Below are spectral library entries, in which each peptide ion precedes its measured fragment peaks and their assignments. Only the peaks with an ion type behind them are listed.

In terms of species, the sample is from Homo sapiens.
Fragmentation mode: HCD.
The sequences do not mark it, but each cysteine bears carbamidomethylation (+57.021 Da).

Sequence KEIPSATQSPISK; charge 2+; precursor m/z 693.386
129.102 32 y1-H2O
130.086 2 y1-NH3
147.113 5 y1
183.149 3 internal-IP-CO
185.092 3 internal-PS
211.144 2 internal-IP
215.139 3 internal-EI-CO
216.134 5 y2-H2O
230.150 2 a2
234.145 20 y2
240.134 30 b2-H2O
241.118 7 b2-NH3
243.133 2 internal-EI
256.129 2 internal-PSA
258.145 14 b2
298.176 5 internal-IPS
343.233 10 a3
347.228 2 y3
353.218 24 b3-H2O
354.202 7 b3-NH3
357.176 4 internal-PSAT
371.228 48 b3
426.270 2 y4-H2O
444.281 28 y4
462.742 2 b9-H2O++
485.235 5 internal-PSATQ
508.274 15 y10++
513.302 2 y5-H2O
531.313 17 y5
564.816 5 y11++
572.267 9 internal-PSATQS
626.352 3 b6
659.372 4 y6
684.382 2 parent-H2O++
760.419 11 y7
831.457 8 y8
855.457 2 b8
918.487 12 y9
924.476 3 b9-H2O
942.488 6 b9
997.530 8 y10-H2O
1015.541 100 y10
1128.625 14 y11
1152.625 3 b11
1239.655 3 b12
1257.667 7 y12
How sure: 99%